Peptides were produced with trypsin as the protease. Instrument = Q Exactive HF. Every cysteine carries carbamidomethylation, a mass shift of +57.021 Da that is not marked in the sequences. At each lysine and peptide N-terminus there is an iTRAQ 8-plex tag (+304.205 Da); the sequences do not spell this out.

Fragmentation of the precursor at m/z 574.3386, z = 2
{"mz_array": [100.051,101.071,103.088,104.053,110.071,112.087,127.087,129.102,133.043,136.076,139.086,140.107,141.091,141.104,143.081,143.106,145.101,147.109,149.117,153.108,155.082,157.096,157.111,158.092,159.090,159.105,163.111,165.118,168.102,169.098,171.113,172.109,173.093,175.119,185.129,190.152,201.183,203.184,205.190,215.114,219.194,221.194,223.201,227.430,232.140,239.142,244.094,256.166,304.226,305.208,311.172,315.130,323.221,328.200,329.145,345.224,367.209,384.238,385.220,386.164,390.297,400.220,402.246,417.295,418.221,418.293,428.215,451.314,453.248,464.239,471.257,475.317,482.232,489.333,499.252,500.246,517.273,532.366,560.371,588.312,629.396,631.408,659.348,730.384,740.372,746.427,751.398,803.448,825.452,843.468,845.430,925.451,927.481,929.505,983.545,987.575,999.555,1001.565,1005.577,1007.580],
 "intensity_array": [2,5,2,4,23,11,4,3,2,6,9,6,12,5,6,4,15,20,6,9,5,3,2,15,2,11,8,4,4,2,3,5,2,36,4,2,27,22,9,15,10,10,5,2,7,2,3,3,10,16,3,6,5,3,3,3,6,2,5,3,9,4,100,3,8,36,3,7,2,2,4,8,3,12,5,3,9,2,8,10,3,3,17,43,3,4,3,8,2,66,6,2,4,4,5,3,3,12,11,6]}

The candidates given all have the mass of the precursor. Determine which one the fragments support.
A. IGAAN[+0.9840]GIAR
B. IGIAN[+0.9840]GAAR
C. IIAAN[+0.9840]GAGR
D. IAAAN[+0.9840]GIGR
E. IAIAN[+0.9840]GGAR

The answer is D. The b and y ion matches total 4 for A, 4 for B, 4 for C, 12 for D and 5 for E.

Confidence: 99%
Ions assigned:
| m/z | ion |
|---|---|
| 112.087 | R-17 immonium |
| 158.092 | y1-17 |
| 175.119 | y1 |
| 215.114 | y2-17 |
| 232.140 | y2 |
| 244.094 | AN[+0.9840]G internal |
| 315.130 | AAN[+0.9840]G internal |
| 328.200 | y3-17 |
| 329.145 | AAAN[+0.9840] internal |
| 345.224 | y3 |
| 384.238 | y4-18 |
| 385.220 | y4-17 |
| 390.297 | a1 |
| 402.246 | y4 |
| 418.293 | b1 |
| 489.333 | b2 |
| 500.246 | y5-17 |
| 517.273 | y5 |
| 560.371 | b3 |
| 588.312 | y6 |
| 631.408 | b4 |
| 659.348 | y7 |
| 730.384 | y8 |